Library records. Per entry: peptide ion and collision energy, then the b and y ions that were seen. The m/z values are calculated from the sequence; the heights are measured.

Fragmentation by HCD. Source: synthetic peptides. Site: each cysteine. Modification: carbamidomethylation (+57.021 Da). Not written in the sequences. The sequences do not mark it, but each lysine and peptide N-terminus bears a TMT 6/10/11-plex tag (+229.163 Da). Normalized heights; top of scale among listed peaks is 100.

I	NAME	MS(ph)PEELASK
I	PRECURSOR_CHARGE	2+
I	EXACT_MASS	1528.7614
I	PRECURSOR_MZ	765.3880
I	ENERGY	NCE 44
1002.567/23 <y7>
905.514/6 <y6>
776.472/17 <y5>
647.429/27 <y4>
534.345/52 <y3>
528.209/5 <b2>
463.308/73 <y2>
376.276/100 <y1>
361.211/98 <b1>
END

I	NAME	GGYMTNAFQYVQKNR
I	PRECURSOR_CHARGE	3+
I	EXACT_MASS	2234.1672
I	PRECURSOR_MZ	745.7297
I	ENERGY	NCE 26
1031.035/73 <b14 2+>
974.999/40 <y14 2+>
924.445/100 <b7>
873.547/53 <y5>
864.956/40 <y12 2+>
853.408/40 <b6>
799.436/47 <y11 2+>
774.478/60 <y4>
739.365/47 <b5>
691.891/33 <y9 2+>
638.317/40 <b4>
582.838/40 <y7 2+>
518.809/47 <y6 2+>
507.276/40 <b3>
437.277/27 <y5 2+>
387.743/27 <y4 2+>
344.213/33 <b2>
289.162/27 <y2>
175.119/67 <y1>
END

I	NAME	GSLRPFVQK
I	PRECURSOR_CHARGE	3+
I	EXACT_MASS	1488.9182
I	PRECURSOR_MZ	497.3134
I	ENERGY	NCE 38
986.598/2 <b7>
847.524/30 <y5>
750.471/13 <y4>
643.409/4 <b4>
603.403/42 <y3>
602.374/12 <y8 2+>
558.858/7 <y7 2+>
557.832/7 <b8 2+>
504.334/100 <y2>
502.316/3 <y6 2+>
493.803/11 <b7 2+>
487.308/62 <b3>
444.269/8 <b6 2+>
424.266/11 <y5 2+>
376.276/58 <y1>
374.224/34 <b2>
322.208/40 <b4 2+>
287.192/8 <b1>
252.671/1 <y2 2+>
END

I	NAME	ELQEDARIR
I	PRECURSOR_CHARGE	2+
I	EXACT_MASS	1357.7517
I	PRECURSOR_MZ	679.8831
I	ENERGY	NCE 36
1071.563/7 <b7>
1000.553/8 <y8>
915.462/5 <b6>
887.469/7 <y7>
844.425/100 <b5>
759.411/4 <y6>
729.398/18 <b4>
630.368/9 <y5>
600.355/54 <b3>
592.827/11 <b8 2+>
536.285/17 <b7 2+>
515.341/57 <y4>
500.780/9 <y8 2+>
472.297/16 <b2>
444.304/7 <y3>
359.213/26 <b1>
288.203/9 <y2>
175.119/24 <y1>
END

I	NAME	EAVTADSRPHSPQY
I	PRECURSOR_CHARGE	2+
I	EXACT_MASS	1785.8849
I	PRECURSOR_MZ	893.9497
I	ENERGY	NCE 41
1428.687/7 <y13>
1357.650/5 <y12>
1258.581/9 <y11>
1157.533/5 <y10>
1086.496/4 <y9>
1059.563/3 <b8>
971.469/100 <y8>
903.462/8 <b7>
884.437/5 <y7>
816.430/62 <b6>
803.413/4 <b13 2+>
728.336/22 <y6>
701.403/13 <b5>
690.857/3 <b11 2+>
647.341/5 <b10 2+>
631.283/5 <y5>
630.366/26 <b4>
529.318/53 <b3>
494.225/14 <y4>
430.250/91 <b2>
407.193/34 <y3>
359.213/92 <b1>
310.140/6 <y2>
END

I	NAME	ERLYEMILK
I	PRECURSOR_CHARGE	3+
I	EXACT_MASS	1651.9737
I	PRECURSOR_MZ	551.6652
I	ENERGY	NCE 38
1164.628/4 <b7>
1051.544/7 <b6>
1025.590/2 <y6>
920.504/8 <b5>
862.527/4 <y5>
791.461/2 <b4>
733.484/18 <y4>
647.891/2 <y8 2+>
639.360/7 <b8 2+>
602.444/35 <y3>
582.818/16 <b7 2+>
526.276/22 <b6 2+>
515.314/2 <b2>
489.360/100 <y2>
460.756/39 <b5 2+>
396.234/4 <b4 2+>
376.276/66 <y1>
359.213/4 <b1>
314.703/3 <b3 2+>
258.161/16 <b2 2+>
END

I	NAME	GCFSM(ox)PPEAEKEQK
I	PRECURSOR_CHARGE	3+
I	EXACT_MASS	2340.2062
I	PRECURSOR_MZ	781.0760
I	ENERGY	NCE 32
1513.863/7 <y9>
1416.810/5 <y8>
1351.586/4 <b10>
1319.757/2 <y7>
1222.543/2 <b9>
1190.714/5 <y6>
1151.506/6 <b8>
1119.677/5 <y5>
1028.018/2 <y13 2+>
990.635/6 <y4>
983.476/6 <b13 2+>
948.003/4 <y12 2+>
919.447/9 <b12 2+>
874.469/8 <y11 2+>
854.926/7 <b11 2+>
830.953/6 <y10 2+>
828.358/34 <b5>
757.435/100 <y9 2+>
708.909/16 <y8 2+>
681.323/21 <b4>
660.382/2 <y7 2+>
633.377/13 <y3>
595.861/49 <y6 2+>
594.291/13 <b3>
560.342/9 <y5 2+>
504.334/21 <y2>
495.821/39 <y4 2+>
447.222/13 <b2>
376.276/18 <y1>
287.192/10 <b1>
END

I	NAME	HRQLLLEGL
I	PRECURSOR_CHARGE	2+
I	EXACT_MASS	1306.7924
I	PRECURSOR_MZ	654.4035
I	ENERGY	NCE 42
1119.684/3 <b7>
990.641/6 <b6>
941.578/7 <y8>
877.557/29 <b5>
764.473/22 <b4>
651.389/11 <b3>
588.856/10 <b8 2+>
560.345/30 <b7 2+>
523.330/17 <b2>
495.824/39 <b6 2+>
439.282/100 <b5 2+>
382.740/91 <b4 2+>
367.229/19 <b1>
189.123/28 <y2>
132.102/40 <y1>
END